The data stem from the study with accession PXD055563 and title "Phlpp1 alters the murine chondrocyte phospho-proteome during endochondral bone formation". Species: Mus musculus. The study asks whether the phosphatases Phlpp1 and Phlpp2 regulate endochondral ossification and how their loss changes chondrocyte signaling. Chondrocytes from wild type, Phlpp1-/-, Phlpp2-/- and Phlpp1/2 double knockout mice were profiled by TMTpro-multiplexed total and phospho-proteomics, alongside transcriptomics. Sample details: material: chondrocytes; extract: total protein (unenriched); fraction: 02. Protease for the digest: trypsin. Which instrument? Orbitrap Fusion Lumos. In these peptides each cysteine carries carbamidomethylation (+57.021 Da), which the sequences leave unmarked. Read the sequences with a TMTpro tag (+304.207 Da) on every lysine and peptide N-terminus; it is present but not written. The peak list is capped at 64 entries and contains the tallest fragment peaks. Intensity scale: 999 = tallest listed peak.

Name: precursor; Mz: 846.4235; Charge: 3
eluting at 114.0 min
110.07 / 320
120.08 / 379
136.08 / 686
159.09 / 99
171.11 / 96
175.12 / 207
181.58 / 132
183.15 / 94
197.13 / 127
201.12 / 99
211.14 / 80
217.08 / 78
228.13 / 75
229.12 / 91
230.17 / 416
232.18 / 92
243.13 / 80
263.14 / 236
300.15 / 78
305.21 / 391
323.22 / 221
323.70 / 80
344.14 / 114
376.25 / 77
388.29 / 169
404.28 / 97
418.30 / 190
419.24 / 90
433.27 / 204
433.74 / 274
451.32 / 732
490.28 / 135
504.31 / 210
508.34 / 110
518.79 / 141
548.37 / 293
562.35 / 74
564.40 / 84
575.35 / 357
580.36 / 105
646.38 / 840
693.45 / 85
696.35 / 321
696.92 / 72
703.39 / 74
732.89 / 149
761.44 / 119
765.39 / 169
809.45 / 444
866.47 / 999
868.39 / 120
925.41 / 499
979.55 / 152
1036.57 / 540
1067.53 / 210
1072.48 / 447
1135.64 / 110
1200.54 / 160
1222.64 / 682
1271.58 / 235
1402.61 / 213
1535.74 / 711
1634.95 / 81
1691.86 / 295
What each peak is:
263.14: y2+ +PF
419.24: y3+ +R
696.35: y5+ +NY
868.39: y7+ +GD
925.41: y8+ +G
1072.48: y9+ +F
1200.54: y10+ +Q
1271.58: y11+ +A
1402.61: y12+ +M
433.27: b1+ +Q
504.31: b2+ +A
575.35: b3+ +A
646.38: b4+ +A
809.45: b5+ +Y
866.47: b6+ +G
979.55: b7+ +L
1036.57: b8+ +G
1135.64: b9+ +V
171.11: internal GL
228.13: internal GLG
120.08: imm. F
136.08: imm. Y
305.21: intact tag
Top hit: QAAAYGLGVMAQFGGDNYRPF (secure)
Modified residues: only the fixed ones
Matched intensity: 51%
Bonds covered: 17 of 20
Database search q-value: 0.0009
Protein: Importin-5 (Ipo5, Q8BKC5)
Species: Mus musculus
Neutral mass: 2536.249 Da
Specificity: one end was not made by the enzyme